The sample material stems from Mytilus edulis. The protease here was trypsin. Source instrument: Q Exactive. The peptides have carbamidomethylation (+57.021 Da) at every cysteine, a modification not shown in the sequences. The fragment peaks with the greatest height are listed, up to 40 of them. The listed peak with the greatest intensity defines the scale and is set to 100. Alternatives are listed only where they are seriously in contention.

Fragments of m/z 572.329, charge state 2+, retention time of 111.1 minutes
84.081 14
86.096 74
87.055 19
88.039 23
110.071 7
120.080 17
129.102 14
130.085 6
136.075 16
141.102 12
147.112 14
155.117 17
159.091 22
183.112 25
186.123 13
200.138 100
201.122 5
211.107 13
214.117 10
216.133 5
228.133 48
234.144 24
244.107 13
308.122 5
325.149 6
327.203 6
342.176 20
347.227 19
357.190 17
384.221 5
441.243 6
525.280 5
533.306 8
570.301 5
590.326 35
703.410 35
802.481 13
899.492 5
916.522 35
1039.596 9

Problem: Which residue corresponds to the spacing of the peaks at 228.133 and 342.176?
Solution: The spacing of 114.043 matches asparagine (N), whose residue mass is 114.043.

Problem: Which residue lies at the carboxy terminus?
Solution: K (lysine).

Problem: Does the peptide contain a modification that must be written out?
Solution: No, there is none to report.

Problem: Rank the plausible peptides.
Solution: NLNVIGWLSK
Match confidence: 0.99
Competing matches: -

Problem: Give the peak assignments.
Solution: 147.112 [y1], 234.144 [y2], 347.227 [y3], 533.306 [y4], 590.326 [y5], 703.410 [y6], 802.481 [y7], 916.522 [y8], 228.133 [b2], 342.176 [b3], 441.243 [b4], 129.102 [y1-H2O], 130.085 [y1-NH3], 216.133 [y2-H2O], 899.492 [y8-NH3], 211.107 [b2-NH3], 325.149 [b3-NH3], 87.055 [a1], 200.138 [a2], 183.112 [int(LS-H2O)], 186.123 [int(NV-CO)], 201.122 [int(LS)], 214.117 [int(NV)], 244.107 [int(GW)], 327.203 [int(LNV)], 357.190 [int(IGW)], 384.221 [int(NVIG)], 84.081 [immonium K-NH3], 86.096 [immonium L/I], 159.091 [immonium W]